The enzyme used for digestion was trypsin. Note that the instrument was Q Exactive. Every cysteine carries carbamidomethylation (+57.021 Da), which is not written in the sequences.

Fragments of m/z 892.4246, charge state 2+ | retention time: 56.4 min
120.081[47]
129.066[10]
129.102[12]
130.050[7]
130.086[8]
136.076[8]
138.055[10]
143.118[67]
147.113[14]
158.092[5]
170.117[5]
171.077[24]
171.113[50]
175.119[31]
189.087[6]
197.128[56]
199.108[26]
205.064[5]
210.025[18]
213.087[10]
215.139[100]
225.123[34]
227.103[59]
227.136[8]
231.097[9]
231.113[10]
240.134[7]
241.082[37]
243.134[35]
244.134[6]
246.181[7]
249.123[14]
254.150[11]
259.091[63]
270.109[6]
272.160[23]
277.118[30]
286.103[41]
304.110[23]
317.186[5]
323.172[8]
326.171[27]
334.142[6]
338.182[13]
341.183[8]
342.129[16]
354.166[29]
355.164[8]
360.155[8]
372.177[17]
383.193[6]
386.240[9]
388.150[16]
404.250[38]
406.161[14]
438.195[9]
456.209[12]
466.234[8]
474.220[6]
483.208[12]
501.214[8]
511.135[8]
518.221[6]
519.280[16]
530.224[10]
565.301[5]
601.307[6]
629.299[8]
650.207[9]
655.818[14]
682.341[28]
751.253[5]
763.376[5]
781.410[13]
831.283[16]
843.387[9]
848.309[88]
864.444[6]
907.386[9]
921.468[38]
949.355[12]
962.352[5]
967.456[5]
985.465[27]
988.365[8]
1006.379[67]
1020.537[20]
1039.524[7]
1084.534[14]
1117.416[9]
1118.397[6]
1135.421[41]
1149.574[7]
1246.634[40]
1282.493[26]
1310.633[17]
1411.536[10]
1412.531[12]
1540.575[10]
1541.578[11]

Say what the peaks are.
129.102 -> y1-H2O, 130.086 -> y1-NH3, 136.076 -> imm Y, 143.118 -> a2, 147.113 -> y1, 171.113 -> b2, 246.181 -> y2, 254.150 -> b3-H2O, 272.160 -> b3, 326.171 -> PEV internal, 341.183 -> b4-H2O, 342.129 -> DPE internal, 383.193 -> PEVG internal, 386.240 -> y4-H2O, 404.250 -> y4, 456.209 -> b5-H2O, 474.220 -> b5, 519.280 -> y5, 629.299 -> PEVGM[Oxidation]V internal, 655.818 -> y12^2, 682.341 -> y6, 781.410 -> y7, 864.444 -> y8-CH4SO, 921.468 -> y9-CH4SO, 967.456 -> y9-H2O, 985.465 -> y9, 1020.537 -> y10-CH4SO, 1084.534 -> y10, 1149.574 -> y11-CH4SO, 1246.634 -> y12-CH4SO, 1310.633 -> y12

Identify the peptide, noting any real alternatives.
GITSDPEVGM[Oxidation]VYDGTVK
Estimated probability: 99%
Close rivals: none close

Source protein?
Polyribonucleotide nucleotidyltransferase (pnp, Q73NW1), residues 614 to 630.

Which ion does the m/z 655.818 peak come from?
For m/z 655.818, the assignment is y12^2: the last 12 residues (PEVGMVYDGTVK), charge 2+.

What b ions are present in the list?
b2, b3 and b5.